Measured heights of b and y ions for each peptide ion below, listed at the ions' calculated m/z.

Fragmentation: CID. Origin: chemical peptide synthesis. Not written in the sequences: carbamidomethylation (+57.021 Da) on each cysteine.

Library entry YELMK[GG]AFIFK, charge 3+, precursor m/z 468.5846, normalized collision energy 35
#1 147.113 = 6.0 "y1"
#2 204.136 = 2.0 "y3^2+"
#3 277.670 = 7.0 "y4^2+"
#4 293.113 = 33.0 "b2"
#5 294.181 = 26.0 "y2"
#6 313.189 = 7.0 "y5^2+"
#7 390.191 = 15.0 "b5^2+"
#8 406.197 = 30.0 "b3"
#9 407.265 = 39.0 "y3"
#10 425.710 = 11.0 "b6^2+"
#11 434.258 = 71.0 "y6^2+"
#12 499.244 = 7.0 "b7^2+"
#13 499.778 = 23.0 "y7^2+"
#14 537.238 = 27.0 "b4"
#15 554.334 = 51.0 "y4"
#16 555.786 = 24.0 "b8^2+"
#17 556.320 = 100.0 "y8^2+"
#18 620.842 = 8.0 "y9^2+"
#19 625.371 = 41.0 "y5"
#20 629.320 = 8.0 "b9^2+"
#21 779.376 = 3.0 "b5"
#22 850.413 = 4.0 "b6"
#23 867.509 = 2.0 "y6"
#24 997.481 = 2.0 "b7"
#25 998.549 = 2.0 "y7"

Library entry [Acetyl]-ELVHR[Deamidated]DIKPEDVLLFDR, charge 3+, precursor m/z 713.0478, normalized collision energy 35
#1 261.140 = 1.0 "b4^2+"
#2 285.145 = 6.0 "b2"
#3 290.146 = 2.0 "y2"
#4 384.213 = 2.0 "b3"
#5 437.214 = 10.0 "y3"
#6 503.764 = 2.0 "y8^2+"
#7 517.785 = 1.0 "b8^2+"
#8 521.272 = 12.0 "b4"
#9 550.298 = 15.0 "y4"
#10 552.290 = 38.0 "y9^2+"
#11 566.311 = 1.0 "b9^2+"
#12 616.338 = 12.0 "y10^2+"
#13 630.833 = 5.0 "b10^2+"
#14 663.382 = 12.0 "y5"
#15 672.880 = 100.0 "y11^2+"
#16 678.357 = 3.0 "b5"
#17 688.346 = 6.0 "b11^2+"
#18 730.393 = 21.0 "y12^2+"
#19 737.880 = 1.0 "b12^2+"
#20 762.451 = 16.0 "y6"
#21 793.384 = 54.0 "b6"
#22 794.422 = 20.0 "b13^2+"
#23 808.936 = 8.0 "y13^2+"
#24 850.965 = 3.0 "b14^2+"
#25 877.478 = 56.0 "y7"
#26 906.468 = 35.0 "b7"
#27 924.499 = 2.0 "b15^2+"
#28 926.999 = 9.0 "y15^2+"
#29 982.012 = 7.0 "b16^2+"
#30 983.541 = 4.0 "y16^2+"
#31 1006.520 = 5.0 "y8"
#32 1034.563 = 11.0 "b8"
#33 1103.573 = 54.0 "y9"
#34 1459.779 = 1.0 "y12"

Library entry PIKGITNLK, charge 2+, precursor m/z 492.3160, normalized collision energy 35
#1 147.113 = 1.0 "y1"
#2 211.144 = 19.0 "b2"
#3 260.197 = 2.0 "y2"
#4 339.239 = 10.0 "b3"
#5 374.240 = 3.0 "y3"
#6 387.248 = 48.0 "y7^2+"
#7 396.261 = 5.0 "b4"
#8 443.790 = 17.0 "y8^2+"
#9 475.287 = 17.0 "y4"
#10 509.345 = 5.0 "b5"
#11 588.372 = 7.0 "y5"
#12 610.392 = 3.0 "b6"
#13 645.393 = 90.0 "y6"
#14 724.435 = 3.0 "b7"
#15 773.488 = 100.0 "y7"
#16 837.519 = 12.0 "b8"
#17 886.572 = 6.0 "y8"

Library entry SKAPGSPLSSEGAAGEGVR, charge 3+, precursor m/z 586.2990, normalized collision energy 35
#1 175.119 = 4.0 "y1"
#2 216.134 = 8.0 "b2"
#3 274.187 = 4.0 "y2"
#4 287.171 = 6.0 "b3"
#5 294.659 = 3.0 "y6^2+"
#6 313.169 = 3.0 "b7^2+"
#7 331.209 = 19.0 "y3"
#8 358.688 = 3.0 "y8^2+"
#9 369.711 = 3.0 "b8^2+"
#10 413.227 = 3.0 "b9^2+"
#11 423.209 = 3.0 "y9^2+"
#12 441.246 = 3.0 "b5"
#13 456.743 = 2.0 "b10^2+"
#14 460.251 = 15.0 "y4"
#15 466.725 = 3.0 "y10^2+"
#16 510.241 = 7.0 "y11^2+"
#17 517.273 = 100.0 "y5"
#18 521.264 = 23.0 "b11^2+"
#19 528.278 = 20.0 "b6"
#20 549.775 = 13.0 "b12^2+"
#21 615.310 = 17.0 "y13^2+"
#22 620.812 = 65.0 "b14^2+"
#23 649.323 = 11.0 "b15^2+"
#24 658.826 = 2.0 "y14^2+"
#25 659.347 = 15.0 "y7"
#26 687.336 = 1.0 "y15^2+"
#27 713.844 = 13.0 "b16^2+"
#28 716.369 = 50.0 "y8"
#29 735.863 = 30.0 "y16^2+"
#30 738.414 = 10.0 "b8"
#31 742.355 = 8.0 "b17^2+"
#32 771.381 = 12.0 "y17^2+"
#33 791.889 = 7.0 "b18^2+"
#34 825.446 = 5.0 "b9"
#35 845.411 = 5.0 "y9"
#36 912.479 = 3.0 "b10"
#37 932.443 = 3.0 "y10"
#38 1019.475 = 3.0 "y11"
#39 1041.521 = 6.0 "b11"
#40 1098.543 = 1.0 "b12"
#41 1169.580 = 1.0 "b13"

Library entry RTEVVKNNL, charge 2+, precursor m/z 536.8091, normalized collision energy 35
#1 246.145 = 5.0 "y2"
#2 258.156 = 2.5 "b2"
#3 357.219 = 5.0 "b6^2+"
#4 360.188 = 10.0 "y3"
#5 387.199 = 13.7 "b3"
#6 414.240 = 13.7 "b7^2+"
#7 458.759 = 3.8 "y8^2+"
#8 471.262 = 58.7 "b8^2+"
#9 486.267 = 31.2 "b4"
#10 488.283 = 26.2 "y4"
#11 585.336 = 100.0 "b5"
#12 587.351 = 10.0 "y5"
#13 686.420 = 5.0 "y6"
#14 713.430 = 62.5 "b6"
#15 827.473 = 15.0 "b7"
#16 916.510 = 2.5 "y8"
#17 941.516 = 1.2 "b8"

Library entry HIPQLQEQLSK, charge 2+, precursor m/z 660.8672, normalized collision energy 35
#1 251.150 = 20.0 "b2"
#2 475.287 = 1.0 "y4"
#3 535.796 = 3.0 "y9^2+"
#4 592.338 = 5.0 "y10^2+"
#5 604.330 = 3.0 "y5"
#6 846.447 = 1.0 "b7"
#7 1070.584 = 100.0 "y9"
#8 1087.589 = 1.0 "b9"
#9 1183.668 = 1.0 "y10"

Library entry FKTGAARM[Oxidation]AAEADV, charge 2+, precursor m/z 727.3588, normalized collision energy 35
#1 276.171 = 8.0 "b2"
#2 377.218 = 2.0 "b3"
#3 433.193 = 2.0 "y4"
#4 439.705 = 2.0 "y8^2+"
#5 504.230 = 1.0 "y5"
#6 505.277 = 2.0 "b5"
#7 511.266 = 5.0 "b10^2+"
#8 576.314 = 27.0 "b6"
#9 611.306 = 28.0 "b12^2+"
#10 653.825 = 3.0 "y13^2+"
#11 668.819 = 100.0 "b13^2+"
#12 878.404 = 3.0 "y8"
#13 879.451 = 3.0 "b8"
#14 949.441 = 5.0 "y9"
#15 950.488 = 6.0 "b9"
#16 1020.478 = 1.0 "y10"
#17 1021.525 = 11.0 "b10"
#18 1077.499 = 9.0 "y11"
#19 1150.567 = 2.0 "b11"
#20 1178.547 = 16.0 "y12"

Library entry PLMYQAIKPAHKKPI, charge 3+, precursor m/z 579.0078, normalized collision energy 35
#1 211.144 = 6.0 "b2"
#2 229.155 = 17.0 "y2"
#3 243.176 = 1.0 "y4^2+"
#4 311.705 = 2.0 "y5^2+"
#5 342.185 = 2.0 "b3"
#6 357.250 = 5.0 "y3"
#7 395.750 = 8.0 "y7^2+"
#8 459.798 = 7.0 "y8^2+"
#9 485.345 = 4.0 "y4"
#10 505.248 = 8.0 "b4"
#11 516.340 = 6.0 "y9^2+"
#12 521.791 = 5.0 "b9^2+"
#13 551.858 = 11.0 "y10^2+"
#14 557.310 = 7.0 "b10^2+"
#15 615.888 = 8.0 "y11^2+"
#16 622.404 = 2.0 "y5"
#17 625.839 = 2.0 "b11^2+"
#18 633.307 = 5.0 "b5"
#19 689.887 = 16.0 "b12^2+"
#20 693.441 = 1.0 "y6"
#21 697.419 = 28.0 "y12^2+"
#22 704.344 = 7.0 "b6"
#23 753.934 = 62.0 "b13^2+"
#24 762.940 = 100.0 "y13^2+"
#25 790.493 = 14.0 "y7"
#26 802.461 = 4.0 "b14^2+"
#27 817.428 = 9.0 "b7"
#28 819.482 = 23.0 "y14^2+"
#29 918.588 = 3.0 "y8"
#30 945.523 = 3.0 "b8"